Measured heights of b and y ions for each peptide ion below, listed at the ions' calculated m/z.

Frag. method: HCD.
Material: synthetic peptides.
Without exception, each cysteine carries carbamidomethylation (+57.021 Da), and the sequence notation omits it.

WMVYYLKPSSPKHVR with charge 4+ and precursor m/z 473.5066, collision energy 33
175.119 (22.9) "y(1)"; 206.127 (16.0) "y(3)²⁺"; 274.187 (10.2) "y(2)"
303.175 (4.3) "y(8)³⁺"; 318.127 (5.8) "b(2)"; 318.701 (15.1) "y(5)²⁺"
345.873 (2.2) "y(9)³⁺"; 362.217 (7.7) "y(6)²⁺"; 405.733 (7.2) "y(7)²⁺"
411.246 (31.8) "y(3)"; 437.923 (12.9) "y(11)³⁺"; 454.259 (100.0) "y(8)²⁺"
492.277 (21.1) "y(12)³⁺"; 494.260 (1.3) "b(12)³⁺"; 518.307 (46.4) "y(9)²⁺"
525.300 (9.8) "y(13)³⁺"; 539.341 (3.8) "y(4)"; 568.980 (7.0) "y(14)³⁺"
574.849 (18.2) "y(10)²⁺"; 636.394 (24.6) "y(5)"; 656.380 (35.5) "y(11)²⁺"
723.426 (9.5) "y(6)"; 737.912 (42.1) "y(12)²⁺"; 787.446 (4.6) "y(13)²⁺"
810.458 (17.3) "y(7)"; 907.511 (92.4) "y(8)"; 1035.606 (6.0) "y(9)"
1148.690 (2.5) "y(10)"

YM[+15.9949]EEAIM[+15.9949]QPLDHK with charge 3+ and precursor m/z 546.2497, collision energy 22
147.113 (2.6) "y(1)"; 284.172 (9.6) "y(2)"; 305.171 (10.7) "y(5)²⁺"
311.106 (26.3) "b(2)"; 369.201 (1.7) "y(6)²⁺"; 399.199 (3.8) "y(3)"
440.149 (4.8) "b(3)"; 442.718 (19.7) "y(7)²⁺"; 499.260 (6.2) "y(8)²⁺"
512.283 (2.9) "y(4)"; 534.779 (11.8) "y(9)²⁺"; 569.191 (3.7) "b(4)"
599.300 (11.2) "y(10)²⁺"; 609.336 (52.4) "y(5)"; 640.228 (15.6) "b(5)"
663.822 (100.0) "y(11)²⁺"; 737.339 (28.6) "y(12)²⁺"; 745.818 (2.3) "b(12)²⁺"
753.312 (23.8) "b(6)"; 884.429 (6.3) "y(7)"; 900.348 (7.6) "b(7)"
1028.406 (3.3) "b(8)"

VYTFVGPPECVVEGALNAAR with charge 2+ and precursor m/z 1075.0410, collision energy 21
175.119 (9.1) "y(1)"; 246.156 (5.7) "y(2)"; 263.139 (3.5) "b(2)"
317.193 (4.4) "y(3)"; 364.187 (12.5) "b(3)"; 431.236 (8.1) "y(4)"
511.255 (32.7) "b(4)"; 544.320 (10.2) "y(5)"; 610.324 (48.3) "b(5)"
667.345 (32.8) "b(6)"; 672.379 (14.9) "y(7)"; 741.872 (100.0) "y(14)²⁺"
770.383 (55.8) "y(15)²⁺"; 801.421 (17.2) "y(8)"; 819.917 (23.6) "y(16)²⁺"
893.451 (18.1) "y(17)²⁺"; 900.490 (12.4) "y(9)"; 943.975 (18.6) "y(18)²⁺"
999.558 (5.0) "y(10)"; 1159.589 (8.4) "y(11)"; 1249.592 (5.9) "b(11)"
1348.661 (4.5) "b(12)"; 1385.684 (6.6) "y(13)"; 1477.703 (3.7) "b(13)"
1482.737 (61.6) "y(14)"; 1539.758 (100.0) "y(15)"; 1638.827 (13.2) "y(16)"